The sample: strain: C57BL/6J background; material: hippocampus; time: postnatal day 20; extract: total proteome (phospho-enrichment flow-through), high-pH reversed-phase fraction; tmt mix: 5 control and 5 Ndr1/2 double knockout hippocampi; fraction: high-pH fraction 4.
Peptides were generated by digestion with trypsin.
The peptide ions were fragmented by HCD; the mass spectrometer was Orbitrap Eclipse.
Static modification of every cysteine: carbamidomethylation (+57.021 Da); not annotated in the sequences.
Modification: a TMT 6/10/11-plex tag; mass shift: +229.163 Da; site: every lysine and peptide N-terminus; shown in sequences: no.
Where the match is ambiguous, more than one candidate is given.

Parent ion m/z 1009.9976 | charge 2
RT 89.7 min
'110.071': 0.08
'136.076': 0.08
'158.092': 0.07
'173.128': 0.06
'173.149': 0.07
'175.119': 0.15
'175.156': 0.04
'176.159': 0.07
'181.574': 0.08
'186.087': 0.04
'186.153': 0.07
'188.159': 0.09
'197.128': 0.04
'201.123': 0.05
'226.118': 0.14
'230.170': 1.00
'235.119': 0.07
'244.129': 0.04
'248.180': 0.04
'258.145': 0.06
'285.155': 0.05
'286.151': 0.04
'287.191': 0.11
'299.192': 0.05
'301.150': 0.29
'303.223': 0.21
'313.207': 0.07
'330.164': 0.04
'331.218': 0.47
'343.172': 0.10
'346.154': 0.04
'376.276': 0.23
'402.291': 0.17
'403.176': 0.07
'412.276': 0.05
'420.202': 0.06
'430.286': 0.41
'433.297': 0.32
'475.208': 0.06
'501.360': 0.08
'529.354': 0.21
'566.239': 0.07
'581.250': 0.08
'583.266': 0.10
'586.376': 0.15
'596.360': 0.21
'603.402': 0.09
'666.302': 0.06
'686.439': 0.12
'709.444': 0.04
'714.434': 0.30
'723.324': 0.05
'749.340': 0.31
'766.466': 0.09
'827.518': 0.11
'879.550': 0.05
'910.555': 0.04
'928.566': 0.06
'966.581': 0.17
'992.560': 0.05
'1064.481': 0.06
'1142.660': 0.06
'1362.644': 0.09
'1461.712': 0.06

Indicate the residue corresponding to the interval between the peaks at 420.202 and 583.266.
Gap 163.064: tyrosine (Y), residue mass 163.063.

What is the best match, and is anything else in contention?
TVVGQITVDM(+15.99)M(+15.99)YGGMR [confident, 99%]

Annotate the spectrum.
m/z 230.170: cleaved tag
m/z 331.218: b1
m/z 430.286: b2
m/z 714.434: b5
m/z 529.354: b3
m/z 303.223: a1
m/z 402.291: a2
m/z 586.376: b4
m/z 175.119: y1
m/z 686.439: a5
m/z 827.518: b6
m/z 583.266: y5
m/z 136.076: immonium Y
m/z 501.360: a3
m/z 158.092: y1-NH3
m/z 566.239: y5-NH3
m/z 403.176: y4-NH3
m/z 420.202: y4
m/z 1142.660: b9
m/z 928.566: b7
m/z 666.302: y6-CH4SO
m/z 285.155: int VGQ
m/z 412.276: b2-H2O
m/z 346.154: y3-NH3
m/z 910.555: b7-H2O

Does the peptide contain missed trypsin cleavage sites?
Missed sites: 0.

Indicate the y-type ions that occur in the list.
y1, y4 and y5.

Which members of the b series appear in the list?
b1, b2, b3, b4, b5, b6, b7 and b9.